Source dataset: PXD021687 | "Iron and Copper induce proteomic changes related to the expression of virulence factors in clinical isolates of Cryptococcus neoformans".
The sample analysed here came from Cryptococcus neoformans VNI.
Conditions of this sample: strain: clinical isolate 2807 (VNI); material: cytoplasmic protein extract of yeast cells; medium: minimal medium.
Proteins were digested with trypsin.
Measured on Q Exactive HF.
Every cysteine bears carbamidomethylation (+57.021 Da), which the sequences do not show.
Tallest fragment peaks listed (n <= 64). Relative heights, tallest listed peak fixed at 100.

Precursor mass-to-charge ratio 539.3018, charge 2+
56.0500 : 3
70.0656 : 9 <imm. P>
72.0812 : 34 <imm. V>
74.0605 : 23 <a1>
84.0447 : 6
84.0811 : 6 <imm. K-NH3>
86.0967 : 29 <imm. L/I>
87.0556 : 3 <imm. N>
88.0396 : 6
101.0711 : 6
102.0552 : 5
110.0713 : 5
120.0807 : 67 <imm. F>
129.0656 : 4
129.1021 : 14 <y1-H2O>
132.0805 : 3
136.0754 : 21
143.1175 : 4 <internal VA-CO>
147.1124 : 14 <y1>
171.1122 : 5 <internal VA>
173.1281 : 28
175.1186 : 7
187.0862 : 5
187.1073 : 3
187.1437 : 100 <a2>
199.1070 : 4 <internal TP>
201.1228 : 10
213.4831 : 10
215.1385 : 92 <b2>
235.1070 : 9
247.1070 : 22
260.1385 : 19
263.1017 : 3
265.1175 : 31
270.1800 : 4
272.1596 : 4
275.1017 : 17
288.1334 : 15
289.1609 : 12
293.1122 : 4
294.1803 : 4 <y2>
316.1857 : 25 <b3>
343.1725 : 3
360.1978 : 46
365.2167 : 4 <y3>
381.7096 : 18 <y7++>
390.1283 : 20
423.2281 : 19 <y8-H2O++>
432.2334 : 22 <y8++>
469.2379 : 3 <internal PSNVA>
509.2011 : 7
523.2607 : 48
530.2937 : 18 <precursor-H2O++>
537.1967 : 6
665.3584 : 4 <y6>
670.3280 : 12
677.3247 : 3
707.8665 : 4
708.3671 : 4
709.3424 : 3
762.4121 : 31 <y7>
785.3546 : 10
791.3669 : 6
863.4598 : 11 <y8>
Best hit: TLTPSNVAFK (99%)
Calculated monoisotopic mass: 1076.5866 Da | Error: +2.3 ppm | Intensity explained: 56% | Bond coverage: 6 of 9 | Organism: Cryptococcus neoformans | Precursor neutral mass: 1076.589 Da
Probable co-eluting peptide: EYDFYANR (2+), giving 175.1186 is y1 | 289.1609 is y2 | 293.1122 is b2 | 360.1978 is y3 | 523.2607 is y4 | 670.3280 is y5 | 785.3546 is y6